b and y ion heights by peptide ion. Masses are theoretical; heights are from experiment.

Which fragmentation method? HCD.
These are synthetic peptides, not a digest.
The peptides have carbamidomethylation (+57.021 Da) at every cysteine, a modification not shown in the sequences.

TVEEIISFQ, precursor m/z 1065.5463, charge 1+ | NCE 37
201.123;1.000 b2
459.209;1.000 b4
330.166;0.760 b3
147.076;0.330 y1
294.145;0.240 y2
572.293;0.110 b5
381.177;0.030 y3
494.261;0.010 y4

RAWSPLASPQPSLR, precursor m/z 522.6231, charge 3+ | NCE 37
472.288;1.000 y4
501.257;0.720 b4
697.399;0.580 y6
711.394;0.380 b6
782.431;0.190 b7
784.431;0.190 y7
855.468;0.170 y8
175.119;0.130 y1
349.203;0.130 y6++
600.346;0.120 y5
869.463;0.120 b8
299.658;0.110 b5++
375.235;0.050 y3
236.648;0.040 y4++
288.203;0.030 y2
414.225;0.030 b3
356.200;0.020 b6++
392.719;0.020 y7++
598.310;0.020 b5
228.146;0.010 b2
251.132;0.010 b4++
968.552;0.010 y9

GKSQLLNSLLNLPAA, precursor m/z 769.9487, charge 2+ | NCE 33
258.145;1.000 y3
1281.753;0.200 b12
1168.668;0.120 b11
371.229;0.070 y4
627.382;0.060 b6
941.541;0.060 b9
1054.625;0.050 b10
514.298;0.040 b5
741.425;0.040 b7
161.092;0.030 y2
186.124;0.030 b2
641.380;0.030 b12++
828.457;0.030 b8
584.838;0.020 b11++
471.274;0.010 b9++

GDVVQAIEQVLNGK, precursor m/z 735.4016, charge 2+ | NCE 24
971.552;1.000 y9
272.124;0.890 b3
1099.611;0.860 y10
787.431;0.710 y7
900.515;0.690 y8
318.177;0.560 y3
371.193;0.510 b4
570.288;0.370 b6
431.261;0.350 y4
204.134;0.250 y2
599.843;0.250 y11++
658.388;0.250 y6
683.372;0.230 b7
550.309;0.200 y10++
1039.542;0.200 b10
499.251;0.190 b5
530.330;0.170 y5
1152.626;0.150 b11
1198.679;0.130 y11
812.415;0.100 b8
940.473;0.070 b9
1266.669;0.050 b12
147.113;0.030 y1
649.377;0.020 y12++
1323.690;0.010 b13